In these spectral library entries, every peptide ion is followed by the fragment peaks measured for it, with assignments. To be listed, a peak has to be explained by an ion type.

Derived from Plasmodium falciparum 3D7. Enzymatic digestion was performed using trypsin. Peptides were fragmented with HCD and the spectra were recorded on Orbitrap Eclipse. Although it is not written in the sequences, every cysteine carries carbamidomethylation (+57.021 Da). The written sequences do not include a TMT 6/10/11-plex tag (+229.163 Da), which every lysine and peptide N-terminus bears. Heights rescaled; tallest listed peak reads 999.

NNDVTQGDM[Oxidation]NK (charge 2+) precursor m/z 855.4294
mz=230.170 int=932 [intact tag]
mz=316.218 int=92 [a1]
mz=344.213 int=201 [b1]
mz=376.276 int=159 [y1]
mz=430.261 int=81 [a2]
mz=458.256 int=122 [b2]
mz=473.292 int=35 [y2-NH3]
mz=490.319 int=133 [y2]
mz=545.289 int=46 [a3]
mz=556.256 int=85 [b3-NH3]
mz=573.283 int=999 [b3]
mz=573.356 int=365 [y3-CH4SO]
mz=644.356 int=57 [a4]
mz=672.352 int=240 [b4]
mz=688.383 int=63 [y4-CH4SO]
mz=745.404 int=228 [a5]
mz=755.388 int=39 [b5-H2O]
mz=773.399 int=169 [b5]
mz=823.431 int=521 [prec-CH4SO 2+]
mz=873.463 int=137 [a6]
mz=883.447 int=32 [b6-H2O]
mz=901.457 int=122 [b6]
mz=958.479 int=58 [b7]
mz=974.510 int=184 [y7-CH4SO]
mz=1045.511 int=60 [a8]
mz=1056.478 int=53 [b8-NH3]
mz=1073.504 int=251 [b8]
mz=1073.580 int=110 [y8-CH4SO]
mz=1188.605 int=33 [y9-CH4SO]
mz=1270.586 int=37 [b10-CH4SO]
mz=1302.649 int=41 [y10-CH4SO]
Estimated probability: 0.99

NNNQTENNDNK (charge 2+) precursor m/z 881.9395
mz=230.170 int=999 [intact tag]
mz=316.217 int=63 [a1]
mz=344.213 int=169 [b1]
mz=376.276 int=144 [y1]
mz=430.261 int=51 [a2]
mz=458.257 int=107 [b2]
mz=473.292 int=59 [y2-NH3]
mz=490.319 int=379 [y2]
mz=544.304 int=59 [a3]
mz=572.299 int=154 [b3]
mz=605.347 int=31 [y3]
mz=672.363 int=56 [a4]
mz=700.358 int=131 [b4]
mz=719.390 int=64 [y4]
mz=773.408 int=37 [a5]
mz=801.406 int=47 [b5]
mz=833.433 int=86 [y5]
mz=873.426 int=187 [prec-NH3 2+]
mz=902.455 int=29 [a6]
mz=930.446 int=71 [b6]
mz=962.472 int=74 [y6]
mz=1044.501 int=33 [b7]
mz=1063.523 int=64 [y7]
mz=1141.507 int=38 [b8-NH3]
mz=1174.548 int=39 [y8-NH3]
mz=1273.559 int=92 [b9]
mz=1305.628 int=39 [y9]
mz=1387.600 int=30 [b10]
Estimated probability: 0.99